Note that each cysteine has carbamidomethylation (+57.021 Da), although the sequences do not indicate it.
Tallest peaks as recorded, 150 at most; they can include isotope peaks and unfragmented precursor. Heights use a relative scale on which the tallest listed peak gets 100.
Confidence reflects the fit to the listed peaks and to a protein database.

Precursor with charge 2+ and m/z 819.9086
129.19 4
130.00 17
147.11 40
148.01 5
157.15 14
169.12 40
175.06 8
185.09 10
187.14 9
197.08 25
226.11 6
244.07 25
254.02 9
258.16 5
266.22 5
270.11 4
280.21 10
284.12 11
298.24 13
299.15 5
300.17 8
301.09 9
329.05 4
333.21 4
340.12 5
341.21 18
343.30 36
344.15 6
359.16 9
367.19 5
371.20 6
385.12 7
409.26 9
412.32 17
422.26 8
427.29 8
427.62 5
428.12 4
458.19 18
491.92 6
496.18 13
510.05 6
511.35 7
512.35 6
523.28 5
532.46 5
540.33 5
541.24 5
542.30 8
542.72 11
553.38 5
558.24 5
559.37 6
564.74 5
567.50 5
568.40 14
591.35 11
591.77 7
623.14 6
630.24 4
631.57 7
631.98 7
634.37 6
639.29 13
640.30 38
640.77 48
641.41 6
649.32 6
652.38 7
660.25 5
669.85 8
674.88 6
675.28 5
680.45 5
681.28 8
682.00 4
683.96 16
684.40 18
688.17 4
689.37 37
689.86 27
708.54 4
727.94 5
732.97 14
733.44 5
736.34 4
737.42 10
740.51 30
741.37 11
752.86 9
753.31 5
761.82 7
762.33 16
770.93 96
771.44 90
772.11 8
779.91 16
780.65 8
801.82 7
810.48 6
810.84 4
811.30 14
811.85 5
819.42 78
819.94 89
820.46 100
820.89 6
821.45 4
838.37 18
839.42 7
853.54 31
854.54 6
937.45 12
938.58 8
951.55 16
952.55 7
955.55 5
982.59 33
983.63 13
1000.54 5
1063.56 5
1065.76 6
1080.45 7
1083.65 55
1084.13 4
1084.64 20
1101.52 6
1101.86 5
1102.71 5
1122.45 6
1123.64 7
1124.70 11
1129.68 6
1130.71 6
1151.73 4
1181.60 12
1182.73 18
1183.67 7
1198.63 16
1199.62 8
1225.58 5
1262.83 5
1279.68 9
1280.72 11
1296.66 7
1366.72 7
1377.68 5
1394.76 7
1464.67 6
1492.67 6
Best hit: SSSPVTELTARS(ph)PVK, 0.99
Protein: Serine/arginine repetitive matrix protein 2 (Srrm2, Q8BTI8)
Position in protein: 1066-1080
Neutral mass: 1637.803 Da
Residues the ladder does not order: A10-R11, P13-V14
Fragment annotation:
  130.00 y(1)-NH3
  147.11 y(1) or a(2)
  157.15 b(2)-H2O
  175.06 b(2)
  244.07 b(3)-H2O
  341.21 b(4)-H2O
  343.30 y(3)
  359.16 b(4)
  412.32 y(4)-H3PO4
  427.29 y(8)-H3PO4++
  458.19 b(5)
  559.37 b(6)
  568.40 y(5)-H3PO4
  591.35 y(10)++
  639.29 y(6)-H3PO4
  640.77 y(11)++
  649.32 y(5)-NH3
  683.96 y(13)-H3PO4++
  688.17 b(7)
  689.37 y(12)++
  732.97 y(13)++
  737.42 y(6)
  740.51 y(7)-H3PO4
  741.37 y(7)-H3PO4 isotope
  770.93 p-H3PO4++
  838.37 y(7)
  839.42 y(7) isotope
  853.54 y(8)-H3PO4
  854.54 y(8)-H3PO4 isotope
  951.55 y(8)
  952.55 y(8) isotope
  955.55 b(10)-H2O
  982.59 y(9)-H3PO4
  983.63 y(9)-H3PO4 isotope
  1063.56 y(9)-NH3
  1080.45 y(9)
  1083.65 y(10)-H3PO4
  1129.68 b(11)
  1130.71 b(11) isotope
  1181.60 y(10)
  1182.73 y(11)-H3PO4
  1183.67 y(11)-H3PO4 isotope
  1198.63 b(12)-H3PO4
  1199.62 b(12)-H3PO4 isotope
  1279.68 y(12)-H3PO4
  1280.72 y(11)
  1296.66 b(12)
  1366.72 y(13)-H3PO4
  1377.68 y(12)
  1394.76 b(14)-H3PO4
  1492.67 b(14)

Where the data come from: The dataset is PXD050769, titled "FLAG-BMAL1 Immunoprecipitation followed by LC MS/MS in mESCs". Species of origin: Mus musculus. Sample details: strain: embryonic stem cells; material: nuclear extract; genotype: FLAG-BMAL1 expressing; treatment: anti-FLAG immunoprecipitation; extract: anti-FLAG pull-down, on-bead tryptic digest. Enzyme used for proteolysis: trypsin. The measurements used LTQ Orbitrap as the mass spectrometer and HCD for fragmentation. Fragment masses are of low resolution, good to about 0.5 m/z.